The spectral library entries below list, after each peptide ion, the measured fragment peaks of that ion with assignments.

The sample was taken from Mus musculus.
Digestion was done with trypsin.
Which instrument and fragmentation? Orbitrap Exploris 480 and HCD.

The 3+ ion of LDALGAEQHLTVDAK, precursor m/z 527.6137
229.118:1000 b2,
218.150:880 y2,
338.182:655,
300.156:632 b3,
201.124:630 a2,
584.805:617 y11++,
607.283:534,
520.326:495,
646.376:386 y6,
533.294:376 y5,
157.134:366,
783.440:342 y7,
183.113:340,
641.342:324 y12++,
1168.600:306 y11,
837.427:304,
223.156:295,
951.459:283,
251.151:274,
175.119:230,
187.072:225 int. DA,
608.300:223,
333.178:203 y3,
740.366:186,
1040.538:180 y9,
894.463:179 y8-NH3,
834.398:172,
576.300:167,
185.165:165,
636.307:164,
676.865:164 y13++,
421.258:161,
737.350:159,
1135.583:158,
188.103:155,
432.244:148 y4,
566.297:145 b11-H2O++,
1111.564:144 y10,
242.150:141 int. ALG,
169.097:137,
911.503:134 y8,
393.264:133,
741.385:133,
159.093:130,
159.077:126 int. DA-CO,
471.259:125,
367.234:117,
811.346:117,
754.357:107,
365.179:106,
188.038:106,
669.328:104,
1393.058:101,
258.108:101 int. EQ,
539.744:100,
550.263:97,
534.274:95,
244.382:92,
234.689:91
Est. probability: 99%

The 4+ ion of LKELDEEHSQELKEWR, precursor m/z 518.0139
603.349:1000,
361.199:872 y2,
638.316:793,
793.374:732 y12++,
816.380:731,
215.139:690,
157.134:668,
603.954:661,
490.244:593 y3,
848.403:589,
618.336:579 y4,
784.374:570 y12-H2O++,
734.382:565,
604.618:545,
509.284:537,
373.209:517,
652.986:459,
822.359:446,
173.092:445,
737.380:432,
574.322:405,
863.422:403,
745.403:389,
185.165:389,
880.405:382,
175.119:368 y1,
172.072:366,
301.115:349,
849.909:347 y13++,
648.353:345,
1075.567:343 y8,
299.063:334,
606.811:328 y9++,
1003.412:318,
281.053:315,
197.128:310,
523.575:306,
1092.471:304,
339.129:303,
372.708:284,
538.778:280,
366.216:279 y5++,
485.235:279,
288.205:269,
597.959:267,
906.491:265,
673.394:260,
735.850:255 y11++,
892.375:246,
597.815:244 y9-H2O++,
871.898:240,
647.341:229,
240.135:227,
201.087:213,
422.237:212,
445.277:207,
529.249:205 y12+++,
567.266:203,
185.129:200,
471.677:191,
486.248:174 y7-NH3++
Est. probability: 99%